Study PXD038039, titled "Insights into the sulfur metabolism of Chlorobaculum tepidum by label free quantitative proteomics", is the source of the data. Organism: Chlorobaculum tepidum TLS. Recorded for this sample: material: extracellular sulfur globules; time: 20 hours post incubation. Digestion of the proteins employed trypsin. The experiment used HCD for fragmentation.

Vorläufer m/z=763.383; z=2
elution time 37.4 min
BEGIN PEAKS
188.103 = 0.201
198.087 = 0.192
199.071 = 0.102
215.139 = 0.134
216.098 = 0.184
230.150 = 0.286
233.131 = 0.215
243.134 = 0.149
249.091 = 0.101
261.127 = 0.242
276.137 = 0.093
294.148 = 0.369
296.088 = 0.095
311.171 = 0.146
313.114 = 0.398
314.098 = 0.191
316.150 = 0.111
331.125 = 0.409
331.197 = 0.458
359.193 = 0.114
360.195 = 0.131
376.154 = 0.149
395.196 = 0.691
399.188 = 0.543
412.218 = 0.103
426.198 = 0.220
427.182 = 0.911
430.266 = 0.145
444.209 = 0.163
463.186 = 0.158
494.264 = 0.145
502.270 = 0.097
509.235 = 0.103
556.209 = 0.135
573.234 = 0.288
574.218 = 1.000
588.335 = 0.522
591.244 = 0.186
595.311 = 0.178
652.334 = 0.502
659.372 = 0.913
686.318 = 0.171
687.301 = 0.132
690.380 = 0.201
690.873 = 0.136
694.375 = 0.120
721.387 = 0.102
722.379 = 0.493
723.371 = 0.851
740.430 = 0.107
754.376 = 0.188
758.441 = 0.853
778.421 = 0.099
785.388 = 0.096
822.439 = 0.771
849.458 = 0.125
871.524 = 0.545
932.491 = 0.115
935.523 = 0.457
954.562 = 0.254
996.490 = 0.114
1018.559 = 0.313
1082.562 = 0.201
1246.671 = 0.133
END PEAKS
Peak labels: y2 +M(ox)K 294.148, y3 +T 395.196, y4 +V 494.264, y5 +T 595.311, y6 +G 652.334, y7 +A 723.371, y8 +V 822.439, y9 +I 935.523, y10 +M(ox) 1082.562, b2 +QS 216.098, b3 +D 331.125, b4 +L 444.209, b5 +M(ox) 591.244, y2-CH4SO 230.150, y2-H2O 276.137, y3-CH4SO 331.197, y4-CH4SO 430.266, y6-CH4SO 588.335, y7-CH4SO 659.372, y8-CH4SO 758.441, y9-CH4SO 871.524, y10-CH4SO 1018.559, y12-CH4SO 1246.671, b2-H2O 198.087, b2-NH3 199.071, b3-H2O 313.114, b3-NH3 314.098, b4-H2O 426.198, b4-NH3 427.182, b5-H2O 573.234, b5-NH3 574.218, b6-H2O 686.318, b6-NH3 687.301, b7-H2O 785.388, a2 188.103, precursor-H2O++ 754.376, int(LM(ox)-CO) 233.131, int(TM(ox)) 249.091, int(LM(ox)) 261.127, int(SDL) 316.150, int(GTVT) 359.193, int(M(ox)IV) 360.195, int(DLM(ox)) 376.154, int(SDLM(ox)) 463.186
ID: QSDLM(ox)IVAGTVTM(ox)K (very high)
Molecular formula: C63H112N16O23S2
Calculated monoisotopic mass: 1524.7528 Da
Intensity explained: 81%
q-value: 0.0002
Protein match: NADH-quinone oxidoreductase subunit B (nuoB, Q8KEC2)
Neutral mass: 1524.751 Da